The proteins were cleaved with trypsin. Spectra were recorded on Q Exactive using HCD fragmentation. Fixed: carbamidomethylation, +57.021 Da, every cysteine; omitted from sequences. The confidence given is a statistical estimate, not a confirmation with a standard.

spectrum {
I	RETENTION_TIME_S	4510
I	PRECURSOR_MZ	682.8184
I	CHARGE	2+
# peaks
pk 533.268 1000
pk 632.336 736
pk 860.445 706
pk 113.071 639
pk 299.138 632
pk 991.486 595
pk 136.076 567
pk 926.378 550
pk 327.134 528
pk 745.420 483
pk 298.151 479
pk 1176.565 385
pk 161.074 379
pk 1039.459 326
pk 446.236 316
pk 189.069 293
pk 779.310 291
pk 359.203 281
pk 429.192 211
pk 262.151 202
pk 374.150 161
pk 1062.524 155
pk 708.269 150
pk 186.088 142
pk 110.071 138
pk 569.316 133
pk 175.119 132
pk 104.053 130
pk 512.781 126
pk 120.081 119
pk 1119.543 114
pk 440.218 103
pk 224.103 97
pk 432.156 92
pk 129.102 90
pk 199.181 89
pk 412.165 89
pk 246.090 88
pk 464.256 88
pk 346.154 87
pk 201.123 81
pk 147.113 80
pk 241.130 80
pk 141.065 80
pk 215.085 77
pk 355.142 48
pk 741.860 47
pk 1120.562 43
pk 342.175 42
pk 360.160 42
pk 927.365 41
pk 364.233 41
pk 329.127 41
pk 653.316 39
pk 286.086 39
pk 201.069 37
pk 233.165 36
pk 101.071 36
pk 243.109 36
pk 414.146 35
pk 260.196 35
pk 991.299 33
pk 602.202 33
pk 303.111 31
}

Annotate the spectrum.
imm M: 104.05
a2: 161.07
y1: 175.12
int. GGA: 186.09
b2: 189.07
b3: 246.09
y2: 262.15
b4: 303.11
y3-NH3: 342.18
a5: 346.15
y3: 359.20
int. MDL: 360.16
b5: 374.15
y4: 446.24
y5: 533.27
b7-H2O: 602.20
y6: 632.34
y7: 745.42
y8: 860.45
y9: 991.49
y10: 1062.52
y11: 1119.54
y12: 1176.57

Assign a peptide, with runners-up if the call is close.
GMGGAMDLVSSPSR, 99%
Further peaks fit a co-eluting peptide: YYIFANCGDSR/2 at m/z 683.30, with b2 327.13, b3 440.22, y6 708.27, y7 779.31, y8 926.38, y9 1039.46